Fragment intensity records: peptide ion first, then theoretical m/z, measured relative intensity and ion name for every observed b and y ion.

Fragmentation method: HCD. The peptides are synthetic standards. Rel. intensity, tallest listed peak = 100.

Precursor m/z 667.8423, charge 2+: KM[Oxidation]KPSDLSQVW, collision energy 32
• 205.097 100 y1
• 276.138 33 b2
• 304.166 67 y2
• 352.176 5 b6 2+
• 404.233 20 b3
• 408.718 12 b7 2+
• 452.234 13 b8 2+
• 516.263 92 b9 2+
• 565.797 51 b10 2+
• 703.344 29 b6
• 816.428 23 b7
• 903.460 24 b8
• 931.452 6 y8
• 1031.519 54 b9
• 1059.547 6 y9
• 1130.587 19 b10

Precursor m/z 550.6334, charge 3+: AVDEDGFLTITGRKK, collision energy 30
• 147.113 3 y1
• 171.113 23 b2
• 275.208 1 y2
• 286.140 5 b3
• 402.259 2 y7 2+
• 458.801 3 y8 2+
• 488.330 4 y4
• 532.335 2 y9 2+
• 560.846 17 y10 2+
• 589.378 9 y5
• 618.359 13 y11 2+
• 682.880 16 y12 2+
• 702.462 6 y6
• 740.394 100 y13 2+
• 789.928 4 y14 2+
• 803.510 10 y7
• 916.594 6 y8

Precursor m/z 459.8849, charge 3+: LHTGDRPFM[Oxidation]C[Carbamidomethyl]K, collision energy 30
• 147.113 25 y1
• 251.150 98 b2
• 307.143 20 y2
• 352.198 4 b3
• 427.704 15 y6 2+
• 513.728 26 y8 2+
• 524.246 5 b5
• 564.252 100 y9 2+
• 632.782 9 y10 2+
• 698.300 12 y5

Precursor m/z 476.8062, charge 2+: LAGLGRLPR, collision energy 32
• 175.119 78 y1
• 185.128 100 b2
• 242.150 94 b3
• 271.182 6 y4 2+
• 272.172 50 y2
• 299.693 9 y5 2+
• 341.224 2 b7 2+
• 355.234 6 b4
• 356.235 15 y6 2+
• 384.746 59 y7 2+
• 385.256 56 y3
• 412.255 9 b5
• 420.264 85 y8 2+
• 541.357 4 y4
• 568.357 41 b6
• 598.378 19 y5
• 681.441 20 b7
• 711.462 4 y6
• 768.484 28 y7
• 778.493 20 b8
• 839.521 17 y8

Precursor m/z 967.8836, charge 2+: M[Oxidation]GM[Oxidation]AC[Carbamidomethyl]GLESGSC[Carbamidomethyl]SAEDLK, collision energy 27
• 147.113 22 y1
• 205.064 18 b2
• 260.197 35 y2
• 352.100 64 b3
• 375.224 31 y3
• 423.137 33 b4
• 504.266 25 y4
• 575.304 18 y5
• 583.167 27 b5
• 640.189 9 b6
• 662.336 20 y6
• 753.273 29 b7
• 756.819 7 y14 2+
• 792.337 2 y15 2+
• 822.366 20 y7
• 865.855 5 y16 2+
• 882.315 25 b8
• 894.366 4 y17 2+
• 909.398 22 y8
• 966.420 55 y9
• 969.347 9 b9
• 1026.369 4 b10
• 1053.452 100 y10
• 1113.401 4 b11
• 1182.494 87 y11
• 1295.578 15 y12
• 1352.600 76 y13
• 1512.630 51 y14
• 1560.543 4 b15
• 1583.668 33 y15
• 1675.570 5 b16
• 1788.654 4 b17

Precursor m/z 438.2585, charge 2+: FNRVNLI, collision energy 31
• 132.102 34 y1
• 245.186 12 y2
• 259.148 2 b4 2+
• 262.119 3 b2
• 316.169 11 b5 2+
• 372.711 3 b6 2+
• 418.220 20 b3
• 517.288 13 b4
• 614.398 9 y5
• 631.331 100 b5
• 728.441 19 y6
• 744.415 31 b6

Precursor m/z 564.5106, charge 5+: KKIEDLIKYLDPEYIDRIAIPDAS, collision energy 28
• 106.050 54 y1
• 129.102 16 b2 2+
• 177.087 16 y2
• 257.197 2 b2
• 370.281 1 b3
• 389.167 13 y4
• 420.763 2 b7 2+
• 453.934 9 b11 3+
• 479.254 1 y9 2+
• 484.811 2 b8 2+
• 486.285 6 b12 3+
• 529.299 6 b13 3+
• 566.342 3 b9 2+
• 614.351 2 b5
• 622.884 11 b10 2+
• 680.398 68 b11 2+
• 711.725 10 b17 3+
• 727.435 3 b6
• 728.924 8 b12 2+
• 749.419 16 b18 3+
• 773.098 100 b19 3+
• 793.445 28 b13 2+
• 810.793 80 b20 3+
• 840.519 6 b7
• 874.977 7 b14 2+
• 881.486 30 b22 3+
• 1159.144 10 b19 2+

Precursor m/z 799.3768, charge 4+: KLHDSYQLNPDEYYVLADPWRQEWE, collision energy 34
• 148.060 60 y1
• 242.186 4 b2
• 334.140 36 y2
• 379.245 5 b3
• 436.717 23 b7 2+
• 493.259 11 b8 2+
• 494.272 9 b4
• 515.741 56 y7 2+
• 550.280 22 b9 2+
• 573.254 5 y8 2+
• 581.304 4 b5
• 656.320 22 b11 2+
• 720.841 85 b12 2+
• 722.344 4 b18 3+
• 744.367 13 b6
• 747.342 17 y5
• 802.373 90 b13 2+
• 872.426 17 b7
• 883.905 59 b14 2+
• 911.442 5 b22 3+
• 933.421 47 y6
• 985.510 19 b8
• 989.981 8 b16 2+
• 1030.474 100 y7
• 1099.553 40 b9
• 1145.501 16 y8
• 1216.538 14 y9
• 1329.622 5 y10